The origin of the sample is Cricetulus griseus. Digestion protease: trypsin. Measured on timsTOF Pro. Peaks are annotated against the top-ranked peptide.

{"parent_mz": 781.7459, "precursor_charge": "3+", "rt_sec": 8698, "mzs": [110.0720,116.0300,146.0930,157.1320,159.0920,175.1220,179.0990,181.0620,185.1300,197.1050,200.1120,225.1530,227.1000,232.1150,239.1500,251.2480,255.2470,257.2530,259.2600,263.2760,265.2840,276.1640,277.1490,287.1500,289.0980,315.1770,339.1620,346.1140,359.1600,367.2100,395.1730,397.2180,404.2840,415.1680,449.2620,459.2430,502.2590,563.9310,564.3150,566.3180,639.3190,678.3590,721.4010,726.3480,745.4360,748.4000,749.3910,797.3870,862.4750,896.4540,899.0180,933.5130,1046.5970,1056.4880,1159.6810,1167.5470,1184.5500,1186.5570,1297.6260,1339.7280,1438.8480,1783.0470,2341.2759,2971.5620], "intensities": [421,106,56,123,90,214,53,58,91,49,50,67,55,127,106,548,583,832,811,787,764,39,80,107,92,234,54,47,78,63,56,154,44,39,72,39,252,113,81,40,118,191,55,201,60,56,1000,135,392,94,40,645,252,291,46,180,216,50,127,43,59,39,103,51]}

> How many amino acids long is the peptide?
Residues: 18.

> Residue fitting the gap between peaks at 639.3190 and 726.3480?
Taking the difference yields 87.0290, in agreement with serine (S), residue mass 87.0320.

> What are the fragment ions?
- 110.0720: imm(H)
- 175.1220: y1
- 276.1640: y2
- 404.2840: b1
- 502.2590: y4
- 564.3150: b2
- 639.3190: y5
- 678.3590: b3
- 721.4010: a4
- 726.3480: y6
- 749.3910: b4
- 797.3870: y7
- 862.4750: b5
- 896.4540: y8
- 933.5130: b6
- 1046.5970: b7
- 1056.4880: y9
- 1159.6810: b8
- 1184.5500: y10
- 1297.6260: y11

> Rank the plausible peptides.
(tmtpro)-VC(cam)NALALLQC(cam)VASHPETR
Assignment confidence: 0.99
Not ruled out: n/a

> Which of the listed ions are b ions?
b1, b2, b3, b4, b5, b6, b7 and b8.

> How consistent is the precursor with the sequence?
Calculated m/z 781.7459 implies an error of 0.0 ppm.